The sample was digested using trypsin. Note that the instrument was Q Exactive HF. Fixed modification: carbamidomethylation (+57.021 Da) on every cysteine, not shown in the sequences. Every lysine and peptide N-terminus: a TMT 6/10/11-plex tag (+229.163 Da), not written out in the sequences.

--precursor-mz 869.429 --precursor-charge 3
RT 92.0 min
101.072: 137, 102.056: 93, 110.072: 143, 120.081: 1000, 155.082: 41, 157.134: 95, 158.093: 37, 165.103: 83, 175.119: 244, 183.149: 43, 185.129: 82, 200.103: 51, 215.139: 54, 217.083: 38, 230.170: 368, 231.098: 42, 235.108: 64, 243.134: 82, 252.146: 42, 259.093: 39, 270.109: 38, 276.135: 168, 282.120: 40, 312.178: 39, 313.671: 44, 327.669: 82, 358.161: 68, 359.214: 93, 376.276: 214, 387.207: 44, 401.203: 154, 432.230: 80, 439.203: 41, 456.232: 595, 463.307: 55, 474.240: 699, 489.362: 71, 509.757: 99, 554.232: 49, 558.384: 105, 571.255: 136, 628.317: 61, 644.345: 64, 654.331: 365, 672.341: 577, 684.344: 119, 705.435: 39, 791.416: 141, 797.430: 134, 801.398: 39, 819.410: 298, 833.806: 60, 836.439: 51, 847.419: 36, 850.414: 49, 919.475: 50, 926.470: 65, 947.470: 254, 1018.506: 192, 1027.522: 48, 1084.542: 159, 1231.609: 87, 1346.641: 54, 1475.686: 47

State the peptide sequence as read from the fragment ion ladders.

The precursor sits at m/z 869.429 with charge 3+, so the neutral mass is 2605.265 Da.

y ions in order from the C-terminus, measured from water plus a proton (19.018):
y1 175.119: +156.101 = R
y2 312.178: +137.059 = H
y4 456.232: +144.054 = a gap that may be G + S (this step gives no order)
y5 571.255: +115.023 = D
y6 684.344: +113.089 = L/I
y7 797.430: +113.086 = L/I
y8 926.470: +129.040 = E
y9 1027.522: +101.052 = T
y10 1084.542: +57.020 = G
y11 1231.609: +147.067 = F
y12 1346.641: +115.032 = D
y13 1475.686: +129.045 = E
From the last y ion up to MH+: 1130.59 = an unread stretch

Start at 1.007 (a proton) and follow the b series from the N-terminus:
b1 359.214: +358.207 = E with the terminal +229.16
b2 474.240: +115.026 = D
b4 672.341: +198.101 = a gap that may be P + T (this step gives no order)
b5 819.410: +147.069 = F
b6 947.470: +128.060 = Q
b7 1018.506: +71.036 = A

Between the cleavages of b 1018.506 and y 1475.686, by the precursor mass: 113.09 = L/I

Sequence with mass gaps: ED[gap 198.101]FQALEDFGTELLD[gap 144.054]HR. Mass does not tell L from I, so L stands for either.

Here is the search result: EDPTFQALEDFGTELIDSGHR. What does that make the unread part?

Gap 198.101 -> PT (198.100)
Gap 144.054 -> SG (144.053)
Its calculated mass is 2605.250 Da, and the precursor gives 2605.265.

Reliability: firm
Fragment assignments: immonium Q (101.072), immonium E (102.056), immonium H (110.072), immonium F (120.081), int(AL-CO) (157.134), y1-NH3 (158.093), y1 (175.119), int(AL) (185.129), int(QA) (200.103), int(LE-CO) (215.139), whole tag (230.170), int(TE) (231.098), int(LE) (243.134), int(FQ) (276.135), int(SGH) (282.120), y2 (312.178), int(LED) (358.161), b1 (359.214), int(GTEL) (401.203), y4-NH3 (439.203), y4 (456.232), b2 (474.240), y5-NH3 (554.232), y5 (571.255), a4 (644.345), b4-H2O (654.331), b4 (672.341), y6 (684.344), a5 (791.416), y7 (797.430), b5-H2O (801.398), b5 (819.410), a6 (919.475), y8 (926.470), b6 (947.470), b7 (1018.506), y9 (1027.522), y10 (1084.542), y11 (1231.609), y12 (1346.641), y13 (1475.686)